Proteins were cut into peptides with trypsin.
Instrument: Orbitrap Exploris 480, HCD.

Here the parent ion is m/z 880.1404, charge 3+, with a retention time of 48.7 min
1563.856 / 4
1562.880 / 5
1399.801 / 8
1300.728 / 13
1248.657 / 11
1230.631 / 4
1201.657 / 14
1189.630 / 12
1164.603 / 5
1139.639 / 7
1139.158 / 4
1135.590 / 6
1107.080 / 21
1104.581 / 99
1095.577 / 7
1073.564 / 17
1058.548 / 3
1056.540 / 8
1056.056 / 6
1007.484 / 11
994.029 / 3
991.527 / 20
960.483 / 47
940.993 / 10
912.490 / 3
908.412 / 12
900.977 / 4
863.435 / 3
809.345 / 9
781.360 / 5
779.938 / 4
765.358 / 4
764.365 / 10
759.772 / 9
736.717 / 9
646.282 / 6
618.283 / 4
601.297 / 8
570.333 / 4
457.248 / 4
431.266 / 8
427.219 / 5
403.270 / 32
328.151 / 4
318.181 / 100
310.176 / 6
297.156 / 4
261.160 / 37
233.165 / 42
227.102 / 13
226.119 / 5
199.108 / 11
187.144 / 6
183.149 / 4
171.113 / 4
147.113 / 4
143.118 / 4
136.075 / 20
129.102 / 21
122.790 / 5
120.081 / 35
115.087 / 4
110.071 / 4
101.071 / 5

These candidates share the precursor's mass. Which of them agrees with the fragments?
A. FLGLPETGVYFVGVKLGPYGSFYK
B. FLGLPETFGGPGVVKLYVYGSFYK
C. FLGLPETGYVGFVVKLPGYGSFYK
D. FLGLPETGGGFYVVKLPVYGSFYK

D, i.e. FLGLPETGGGFYVVKLPVYGSFYK.

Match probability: 99%
Peak assignments: 120.081 [imm. F]; 129.102 [y1-H2O]; 136.075 [imm. Y]; 143.118 [internal-LG-CO]; 147.113 [y1]; 171.113 [internal-LG]; 199.108 [internal-PE-CO]; 227.102 [internal-PE]; 233.165 [a2]; 261.160 [b2]; 310.176 [y2]; 318.181 [b3]; 328.151 [internal-PET]; 403.270 [a4]; 431.266 [b4]; 457.248 [y3]; 601.297 [y5]; 764.365 [y6]; 863.435 [y7]; 912.490 [y16²⁺]; 940.993 [y17²⁺]; 960.483 [y8]; 991.527 [y18²⁺]; 1056.056 [y19²⁺]; 1056.540 [y9-NH3]; 1058.548 [b11-H2O]; 1073.564 [y9]; 1095.577 [y20-H2O²⁺]; 1104.581 [y20²⁺]; 1189.630 [y22²⁺]; 1201.657 [y10]; 1300.728 [y11]; 1399.801 [y12]; 1562.880 [y13]